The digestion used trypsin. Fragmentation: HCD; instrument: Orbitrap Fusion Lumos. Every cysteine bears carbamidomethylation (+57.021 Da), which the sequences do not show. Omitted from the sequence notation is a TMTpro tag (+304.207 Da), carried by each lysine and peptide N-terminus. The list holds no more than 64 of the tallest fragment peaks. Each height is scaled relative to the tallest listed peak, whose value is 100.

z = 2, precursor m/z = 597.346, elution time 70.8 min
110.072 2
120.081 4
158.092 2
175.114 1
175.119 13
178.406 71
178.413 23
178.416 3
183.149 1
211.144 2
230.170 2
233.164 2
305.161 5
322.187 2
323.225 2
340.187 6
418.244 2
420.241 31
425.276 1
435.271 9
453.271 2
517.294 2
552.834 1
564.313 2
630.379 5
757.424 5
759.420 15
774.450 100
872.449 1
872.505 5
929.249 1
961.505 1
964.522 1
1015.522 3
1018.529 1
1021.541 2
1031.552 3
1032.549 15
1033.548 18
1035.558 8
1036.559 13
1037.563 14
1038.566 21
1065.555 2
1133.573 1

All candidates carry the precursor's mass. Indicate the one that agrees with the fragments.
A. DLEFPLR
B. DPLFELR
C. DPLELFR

C
The b and y ions that match come to 3 for A, 6 for B and 10 for C.

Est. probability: 99%
Fragment matches: 120.08 is imm F | 158.09 is y1-NH3 | 175.12 is y1 | 183.15 is internal-PL-CO | 211.14 is internal-PL | 305.16 is y2-NH3 | 322.19 is y2 | 340.19 is internal-PLE | 418.24 is y3-NH3 | 420.24 is b1 | 435.27 is y3 | 453.27 is internal-PLEL | 517.29 is b2 | 564.31 is y4 | 630.38 is b3 | 757.42 is y6-NH3 | 759.42 is b4 | 774.45 is y6 | 872.51 is b5